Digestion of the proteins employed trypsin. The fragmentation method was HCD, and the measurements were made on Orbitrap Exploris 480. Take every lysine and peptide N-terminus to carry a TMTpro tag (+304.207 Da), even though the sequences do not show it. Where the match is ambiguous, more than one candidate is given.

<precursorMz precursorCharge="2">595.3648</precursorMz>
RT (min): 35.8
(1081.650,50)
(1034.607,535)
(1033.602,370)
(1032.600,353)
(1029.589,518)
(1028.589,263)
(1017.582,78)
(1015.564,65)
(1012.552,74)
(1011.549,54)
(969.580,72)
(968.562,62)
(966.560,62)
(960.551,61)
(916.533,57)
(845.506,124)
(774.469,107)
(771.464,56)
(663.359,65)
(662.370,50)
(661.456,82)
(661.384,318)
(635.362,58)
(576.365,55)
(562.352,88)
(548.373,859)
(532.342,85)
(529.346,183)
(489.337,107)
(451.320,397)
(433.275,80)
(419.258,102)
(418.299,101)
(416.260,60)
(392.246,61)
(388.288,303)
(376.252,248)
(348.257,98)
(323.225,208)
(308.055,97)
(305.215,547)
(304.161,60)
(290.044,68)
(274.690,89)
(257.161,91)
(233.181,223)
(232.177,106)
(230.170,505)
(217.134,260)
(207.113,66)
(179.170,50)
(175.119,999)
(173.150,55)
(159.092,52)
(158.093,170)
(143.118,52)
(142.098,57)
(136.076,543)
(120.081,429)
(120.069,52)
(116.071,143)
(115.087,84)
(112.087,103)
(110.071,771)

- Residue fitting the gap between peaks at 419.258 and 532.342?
  The gap equals 113.084 and corresponds to leucine or isoleucine (L/I), which has a residue mass of 113.084.

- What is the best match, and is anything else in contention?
  1. NLELAAVR, very strong, 99%

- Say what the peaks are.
  112.09	imm. R-17
158.09	y1-17
175.12	y1
257.16	y2-17
305.22	intact tag
416.26	y4
419.26	b1
529.35	y5
532.34	b2
661.38	b3
774.47	b4
845.51	b5

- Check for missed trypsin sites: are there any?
  No, none.

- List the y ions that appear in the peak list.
  y1, y4 and y5.

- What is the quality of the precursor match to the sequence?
  The theoretical m/z is 595.3648, which gives an error of -0.1 ppm.

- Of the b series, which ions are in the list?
  b1, b2, b3, b4 and b5.